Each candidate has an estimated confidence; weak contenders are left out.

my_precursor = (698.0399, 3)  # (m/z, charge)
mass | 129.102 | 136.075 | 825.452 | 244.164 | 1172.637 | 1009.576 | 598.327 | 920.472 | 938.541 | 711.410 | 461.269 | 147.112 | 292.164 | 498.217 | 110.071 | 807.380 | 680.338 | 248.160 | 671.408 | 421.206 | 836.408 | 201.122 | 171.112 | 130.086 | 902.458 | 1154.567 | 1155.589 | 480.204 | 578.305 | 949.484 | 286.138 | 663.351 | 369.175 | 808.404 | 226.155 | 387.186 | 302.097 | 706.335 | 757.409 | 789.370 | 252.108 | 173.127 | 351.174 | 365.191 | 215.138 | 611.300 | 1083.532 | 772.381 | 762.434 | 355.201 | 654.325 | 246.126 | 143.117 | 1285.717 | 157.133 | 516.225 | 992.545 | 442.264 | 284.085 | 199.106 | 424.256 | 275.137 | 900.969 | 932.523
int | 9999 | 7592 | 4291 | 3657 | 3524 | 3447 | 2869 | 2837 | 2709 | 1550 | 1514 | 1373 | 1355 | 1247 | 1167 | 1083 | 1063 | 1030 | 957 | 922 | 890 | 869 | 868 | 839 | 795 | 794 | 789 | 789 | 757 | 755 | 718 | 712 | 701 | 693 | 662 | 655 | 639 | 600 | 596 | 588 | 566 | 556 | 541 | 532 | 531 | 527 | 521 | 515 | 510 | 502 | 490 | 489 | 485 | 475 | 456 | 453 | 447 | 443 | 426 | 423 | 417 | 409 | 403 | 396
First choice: YKEGDLTLYAINLHNVTK (0.99)
Mods: none | Theoretical neutral mass: 2091.1001 Da | Mass error: -1.0 ppm | Share of listed intensity explained: 75% | Bonds covered: 13 of 17 | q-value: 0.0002 | Protein's organism: Homo sapiens | Neutral mass: 2091.098 Da | Order not shown by the fragments: Y1-K2, G4-L6, N15-V16
Matched peaks:
  110.071 Imm-H
  129.102 y1-H2O
  130.086 y1-NH3
  136.075 Imm-Y
  147.112 y1
  173.127 int(VT-CO)
  201.122 int(VT)
  215.138 int(LT)
  248.160 y2
  252.108 int(HN)
  275.137 b2-NH3
  284.085 int(EGD-H2O)
  286.138 int(GDL)
  292.164 b2
  302.097 int(EGD)
  351.174 int(HNV)
  365.191 int(NLH)
  387.186 int(GDLT)
  421.206 b3
  461.269 y4
  578.305 y10-NH3++
  598.327 y5
  706.335 b6
  711.410 y6
  789.370 b7-H2O
  807.380 b7
  825.452 y7
  900.969 y16++
  902.458 b8-H2O
  920.472 b8
  938.541 y8
  992.545 y9-NH3
  1009.576 y9
  1083.532 b9
  1154.567 b10
  1172.637 y10
  1285.717 y11

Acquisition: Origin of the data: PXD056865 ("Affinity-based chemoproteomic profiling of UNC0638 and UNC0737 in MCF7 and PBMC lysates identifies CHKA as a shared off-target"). The sample originates from Homo sapiens. Experimental condition: strain: peripheral blood mononuclear cells; material: whole cell lysate; extract: affinity pull-down on immobilised UNC0965 (biotinylated UNC0638). Digestion enzyme: trypsin. Spectra were acquired on Q Exactive. Fragments with a clear isotope pattern were recalculated as singly charged ions.